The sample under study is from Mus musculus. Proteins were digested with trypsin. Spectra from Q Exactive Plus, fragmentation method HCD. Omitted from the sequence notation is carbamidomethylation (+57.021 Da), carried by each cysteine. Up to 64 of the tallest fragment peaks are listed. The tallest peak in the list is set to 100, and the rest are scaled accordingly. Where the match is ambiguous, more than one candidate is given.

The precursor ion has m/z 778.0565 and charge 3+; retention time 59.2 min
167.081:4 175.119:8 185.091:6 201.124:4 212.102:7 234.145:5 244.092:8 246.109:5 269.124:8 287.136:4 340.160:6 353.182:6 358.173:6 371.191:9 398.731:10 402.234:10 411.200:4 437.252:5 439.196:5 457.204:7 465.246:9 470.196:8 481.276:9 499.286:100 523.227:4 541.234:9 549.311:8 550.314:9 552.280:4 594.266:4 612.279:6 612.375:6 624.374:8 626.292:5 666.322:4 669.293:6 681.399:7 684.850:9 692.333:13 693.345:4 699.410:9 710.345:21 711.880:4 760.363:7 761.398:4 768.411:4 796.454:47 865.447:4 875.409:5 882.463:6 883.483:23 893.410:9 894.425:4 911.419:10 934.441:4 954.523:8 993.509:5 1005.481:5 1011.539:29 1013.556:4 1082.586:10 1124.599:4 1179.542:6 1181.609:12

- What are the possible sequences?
  TGSPGGPGVGGSPGGGAAGASPSLPPSAK 99%

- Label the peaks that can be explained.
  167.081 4 internal SP-H2O
175.119 8 ?
185.091 6 internal SP
201.124 4 y_2-NH3+
212.102 7 internal PGG
234.145 5 ?
244.092 8 ?
246.109 5 b_3+
269.124 8 internal GGPG
287.136 4 internal AGAS
340.160 6 internal PGGGA
353.182 6 internal PPSA
358.173 6 ?
371.191 9 ?
398.731 10 y_8++
402.234 10 y_4+
411.200 4 internal PGGGAA
437.252 5 ?
439.196 5 b_6-H2O+
457.204 7 b_6+
465.246 9 internal PGGPGV
470.196 8 ?
481.276 9 y_5-H2O+
499.286 100 y_5+
523.227 4 ?
541.234 9 ?
549.311 8 ?
550.314 9 ?
552.280 4 ?
594.266 4 ?
612.279 6 ?
612.375 6 y_6+
624.374 8 ?
626.292 5 ?
666.322 4 ?
669.293 6 ?
681.399 7 y_7-H2O+
684.850 9 ?
692.333 13 b_9-H2O+
693.345 4 ?
699.410 9 y_7+
710.345 21 b_9+
711.880 4 ?
760.363 7 ?
761.398 4 ?
768.411 4 ?
796.454 47 y_8+
865.447 4 ?
875.409 5 ?
882.463 6 ?
883.483 23 y_9+
893.410 9 b_12-H2O+
894.425 4 ?
911.419 10 b_12+
934.441 4 ?
954.523 8 y_10+
993.509 5 ?
1005.481 5 ?
1011.539 29 y_11+
1013.556 4 ?
1082.586 10 y_12+
1124.599 4 ?
1179.542 6 b_16+
1181.609 12 ?

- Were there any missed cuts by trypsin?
  The peptide contains none.

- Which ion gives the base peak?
  The ion y_5+ gives the peak at m/z 499.286; it corresponds to the last 5 residues (PPSAK), charge 1+.